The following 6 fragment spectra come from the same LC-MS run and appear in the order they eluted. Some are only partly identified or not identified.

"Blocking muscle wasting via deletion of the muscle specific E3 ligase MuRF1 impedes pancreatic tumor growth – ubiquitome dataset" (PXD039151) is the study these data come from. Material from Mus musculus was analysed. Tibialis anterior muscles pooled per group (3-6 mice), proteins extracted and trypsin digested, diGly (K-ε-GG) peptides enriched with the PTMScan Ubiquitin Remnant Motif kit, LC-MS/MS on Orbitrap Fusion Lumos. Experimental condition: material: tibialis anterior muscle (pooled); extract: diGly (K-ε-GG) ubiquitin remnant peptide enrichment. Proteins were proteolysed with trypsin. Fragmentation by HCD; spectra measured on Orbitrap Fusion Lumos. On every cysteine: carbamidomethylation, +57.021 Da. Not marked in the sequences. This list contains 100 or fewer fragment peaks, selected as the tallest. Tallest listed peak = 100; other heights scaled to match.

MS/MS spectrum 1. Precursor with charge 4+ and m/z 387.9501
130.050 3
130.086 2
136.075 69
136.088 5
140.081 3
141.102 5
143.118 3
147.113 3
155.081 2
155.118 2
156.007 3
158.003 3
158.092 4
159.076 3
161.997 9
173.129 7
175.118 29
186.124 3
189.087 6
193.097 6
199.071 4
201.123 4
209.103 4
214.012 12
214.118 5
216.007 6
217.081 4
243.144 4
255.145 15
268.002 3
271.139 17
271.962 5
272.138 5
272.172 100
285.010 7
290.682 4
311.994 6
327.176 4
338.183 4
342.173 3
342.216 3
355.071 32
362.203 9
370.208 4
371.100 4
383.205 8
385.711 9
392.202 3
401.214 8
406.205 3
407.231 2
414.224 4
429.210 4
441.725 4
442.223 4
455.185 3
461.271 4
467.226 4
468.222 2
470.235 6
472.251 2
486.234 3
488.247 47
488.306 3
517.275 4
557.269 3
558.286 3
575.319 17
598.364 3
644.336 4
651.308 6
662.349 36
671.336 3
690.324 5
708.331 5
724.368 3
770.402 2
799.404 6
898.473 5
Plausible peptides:
- VK[GG]AKNDAGYSEPR [0.80]
- VKAK[GG]NDAGYSEPR [0.15]
The site of the modification is ambiguous.
Fragment ions (first sequence): 175.12 [y1], 272.17 [y2], 401.21 [y3], 488.25 [y4], 651.31 [y5], 708.33 [y6], 342.22 [b2], 385.71 [b6++], 898.47 [b8], 158.09 [y1-NH3], 255.15 [y2-NH3], 383.21 [y3-H2O], 470.24 [y4-H2O], 690.32 [y6-H2O], 189.09 [int. SE-CO], 199.07 [int. SE-H2O], 217.08 [int. SE], 243.14 [int. KN], 429.21 [int. AKND], 136.08 [imm(Y)]

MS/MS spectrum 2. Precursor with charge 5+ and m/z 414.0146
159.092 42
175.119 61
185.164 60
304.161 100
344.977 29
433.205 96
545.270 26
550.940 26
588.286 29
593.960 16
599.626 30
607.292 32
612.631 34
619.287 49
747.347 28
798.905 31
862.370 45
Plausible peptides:
- VLEQHKLNK[GG]DQWEER [0.55]
- VLEQHK[GG]LNKDQWEER [0.45]
The site of the modification is ambiguous.
Fragment ions (first sequence): 175.12 [y1], 304.16 [y2], 433.21 [y3], 619.29 [y4], 747.35 [y5], 862.37 [y6], 798.91 [y11++], 185.16 [a2], 159.09 [imm(W)]

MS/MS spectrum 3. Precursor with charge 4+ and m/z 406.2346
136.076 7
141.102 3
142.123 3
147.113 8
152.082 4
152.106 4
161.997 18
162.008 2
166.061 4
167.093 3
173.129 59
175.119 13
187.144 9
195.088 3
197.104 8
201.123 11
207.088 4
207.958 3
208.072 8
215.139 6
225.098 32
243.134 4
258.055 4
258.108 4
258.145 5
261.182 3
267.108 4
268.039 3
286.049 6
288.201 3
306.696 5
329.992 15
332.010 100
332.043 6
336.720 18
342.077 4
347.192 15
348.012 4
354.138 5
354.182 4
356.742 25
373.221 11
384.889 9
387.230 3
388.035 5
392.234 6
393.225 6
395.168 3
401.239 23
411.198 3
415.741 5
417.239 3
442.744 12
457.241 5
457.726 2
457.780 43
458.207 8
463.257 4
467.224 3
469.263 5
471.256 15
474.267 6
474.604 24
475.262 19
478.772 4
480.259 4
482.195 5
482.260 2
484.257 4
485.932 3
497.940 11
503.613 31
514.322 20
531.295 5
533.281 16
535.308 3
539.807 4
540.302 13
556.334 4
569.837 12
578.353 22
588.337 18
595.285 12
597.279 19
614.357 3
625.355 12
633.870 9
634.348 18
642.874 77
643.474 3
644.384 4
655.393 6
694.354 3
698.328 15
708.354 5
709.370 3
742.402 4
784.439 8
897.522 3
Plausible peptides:
- LSHEQLLEVK[GG]RR [0.99]
Fragment ions: 175.12 [y1], 336.72 [y4++], 401.24 [y5++], 457.78 [y6++], 514.32 [y7++], 578.35 [y8++], 642.87 [y9++], 474.60 [y10+++], 503.61 [y11+++], 201.12 [b2], 467.22 [b4], 595.29 [b5], 556.33 [y3-NH3], 655.39 [y4-NH3], 784.44 [y5-NH3], 392.23 [y5-H2O++], 897.52 [y6-NH3], 569.84 [y8-NH3++], 633.87 [y9-H2O++], 173.13 [a2], 197.10 [int. SH-CO], 207.09 [int. SH-H2O], 215.14 [int. LE-CO], 225.10 [int. SH], 243.13 [int. LE], 258.11 [int. EQ], 267.11 [int. HE], 395.17 [int. HEQ], 471.26 [int. EVK[GG]]

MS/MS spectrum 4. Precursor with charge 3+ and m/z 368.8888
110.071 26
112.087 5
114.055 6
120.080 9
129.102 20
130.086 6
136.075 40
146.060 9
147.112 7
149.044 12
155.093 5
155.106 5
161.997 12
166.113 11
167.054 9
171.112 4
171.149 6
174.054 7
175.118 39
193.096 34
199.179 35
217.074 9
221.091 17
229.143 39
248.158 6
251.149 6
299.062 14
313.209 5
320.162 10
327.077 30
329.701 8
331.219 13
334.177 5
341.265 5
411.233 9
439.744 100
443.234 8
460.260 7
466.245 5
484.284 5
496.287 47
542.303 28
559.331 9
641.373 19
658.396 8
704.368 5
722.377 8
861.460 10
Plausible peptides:
- IIGYVVERR [0.99]
Fragment ions: 175.12 [y1], 331.22 [y2], 166.11 [y2++], 460.26 [y3], 559.33 [y4], 658.40 [y5], 329.70 [y5++], 411.23 [y6++], 439.74 [y7++], 496.29 [y8++], 313.21 [y2-H2O], 443.23 [y3-NH3], 542.30 [y4-NH3], 641.37 [y5-NH3], 861.46 [y7-NH3], 199.18 [a2], 171.11 [int. IG], 193.10 [int. GY-CO], 221.09 [int. GY], 320.16 [int. GYV], 334.18 [int. IGY], 484.28 [int. VVER], 112.09 [imm(R-NH3)], 136.08 [imm(Y)]

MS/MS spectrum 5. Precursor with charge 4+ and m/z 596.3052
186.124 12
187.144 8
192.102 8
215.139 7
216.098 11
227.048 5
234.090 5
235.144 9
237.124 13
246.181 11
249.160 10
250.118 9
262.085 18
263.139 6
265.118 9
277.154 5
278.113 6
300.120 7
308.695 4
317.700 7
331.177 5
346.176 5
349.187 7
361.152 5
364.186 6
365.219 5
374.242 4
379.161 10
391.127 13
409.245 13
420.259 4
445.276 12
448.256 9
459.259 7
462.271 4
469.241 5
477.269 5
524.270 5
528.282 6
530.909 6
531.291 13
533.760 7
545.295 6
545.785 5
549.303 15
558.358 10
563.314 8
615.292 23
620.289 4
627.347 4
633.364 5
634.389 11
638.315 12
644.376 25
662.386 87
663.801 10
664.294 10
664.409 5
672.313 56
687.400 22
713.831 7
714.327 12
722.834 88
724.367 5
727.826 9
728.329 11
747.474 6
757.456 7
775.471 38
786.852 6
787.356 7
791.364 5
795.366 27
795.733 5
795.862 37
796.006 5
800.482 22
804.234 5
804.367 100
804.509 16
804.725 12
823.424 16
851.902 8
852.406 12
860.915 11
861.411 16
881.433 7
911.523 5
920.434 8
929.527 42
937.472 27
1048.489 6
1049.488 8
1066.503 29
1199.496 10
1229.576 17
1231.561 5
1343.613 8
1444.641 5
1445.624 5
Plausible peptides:
- GKYVTLIYTNYENGKNDYVK [0.99]
Fragment ions: 246.18 [y2], 409.25 [y3], 524.27 [y4], 638.32 [y5], 823.42 [y7], 937.47 [y8], 469.24 [y8++], 1066.50 [y9], 533.76 [y9++], 1229.58 [y10], 615.29 [y10++], 1343.61 [y11], 672.31 [y11++], 722.83 [y12++], 804.37 [y13++], 860.92 [y14++], 186.12 [b2], 349.19 [b3], 448.26 [b4], 549.30 [b5], 662.39 [b6], 775.47 [b7], 920.43 [y8-NH3], 1049.49 [y9-NH3], 663.80 [y11-NH3++], 713.83 [y12-H2O++], 714.33 [y12-NH3++], 795.37 [y13-H2O++], 795.86 [y13-NH3++], 851.90 [y14-H2O++], 852.41 [y14-NH3++], 331.18 [b3-H2O], 531.29 [b5-H2O], 644.38 [b6-H2O], 757.46 [b7-H2O], 420.26 [a4], 634.39 [a6], 747.47 [a7], 187.14 [int. TL-CO], 215.14 [int. TL], 216.10 [int. TN], 235.14 [int. YV-CO], 237.12 [int. YT-CO], 249.16 [int. IY-CO], 250.12 [int. NY-CO], 263.14 [int. YV], 265.12 [int. YT], 277.15 [int. IY], 278.11 [int. NY], 346.18 [int. YVT-H2O], 361.15 [int. YTN-H2O], 364.19 [int. YVT], 379.16 [int. YTN], 477.27 [int. YVTL], 861.41 [y14++ iso1]

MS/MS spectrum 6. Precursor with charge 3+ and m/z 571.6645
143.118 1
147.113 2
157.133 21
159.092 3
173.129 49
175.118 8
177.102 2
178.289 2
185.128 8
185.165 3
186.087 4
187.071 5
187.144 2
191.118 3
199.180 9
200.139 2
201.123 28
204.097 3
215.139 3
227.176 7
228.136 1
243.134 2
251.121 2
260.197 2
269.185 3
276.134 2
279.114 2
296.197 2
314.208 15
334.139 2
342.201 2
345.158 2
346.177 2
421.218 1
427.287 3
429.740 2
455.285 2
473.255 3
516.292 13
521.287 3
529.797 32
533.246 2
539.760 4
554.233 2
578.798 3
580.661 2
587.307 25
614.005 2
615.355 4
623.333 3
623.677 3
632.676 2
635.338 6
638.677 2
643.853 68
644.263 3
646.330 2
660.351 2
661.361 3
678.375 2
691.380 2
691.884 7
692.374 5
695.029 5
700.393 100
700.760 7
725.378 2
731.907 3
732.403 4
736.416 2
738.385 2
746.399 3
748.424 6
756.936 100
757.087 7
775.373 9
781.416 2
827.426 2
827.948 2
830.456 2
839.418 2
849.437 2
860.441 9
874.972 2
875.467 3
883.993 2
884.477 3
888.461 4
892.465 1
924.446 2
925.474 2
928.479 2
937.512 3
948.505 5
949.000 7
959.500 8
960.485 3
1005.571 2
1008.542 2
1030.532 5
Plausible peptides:
- SLILLDLSYNHLRR [0.99]
Fragment ions: 175.12 [y1], 429.74 [y6++], 473.26 [y7++], 529.80 [y8++], 587.31 [y9++], 643.85 [y10++], 700.39 [y11++], 756.94 [y12++], 201.12 [b2], 314.21 [b3], 427.29 [b4], 635.34 [b11++], 691.88 [b12++], 678.38 [y5-NH3], 421.22 [y6-NH3++], 928.48 [y7-NH3], 521.29 [y8-NH3++], 578.80 [y9-NH3++], 691.38 [y11-H2O++], 748.42 [y12-NH3++], 296.20 [b3-H2O], 173.13 [a2], 199.18 [int. LI-CO], 227.18 [int. LI], 342.20 [int. LLD], 455.29 [int. ILLD]